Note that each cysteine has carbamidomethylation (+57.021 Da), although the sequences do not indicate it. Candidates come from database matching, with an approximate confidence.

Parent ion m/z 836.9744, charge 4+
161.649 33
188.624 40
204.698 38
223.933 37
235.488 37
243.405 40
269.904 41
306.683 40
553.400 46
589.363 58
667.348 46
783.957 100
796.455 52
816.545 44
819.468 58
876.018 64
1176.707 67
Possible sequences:
1) VGEGVQLLPMTAGEIVLAYNLPGNPKGLKLPR, uncertain
Observed mass: 3343.868 Da
Annotation:
161.649 33 ?
188.624 40 ?
204.698 38 ?
223.933 37 ?
235.488 37 ?
243.405 40 ?
269.904 41 ?
306.683 40 ?
553.400 46 ?
589.363 58 ?
667.348 46 ?
783.957 100 y14++
796.455 52 b8
816.545 44 ?
819.468 58 y15++
876.018 64 y16++
1176.707 67 y11

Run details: Digestion of the proteins employed trypsin. The measurements used Orbitrap Fusion Lumos as the mass spectrometer and HCD for fragmentation.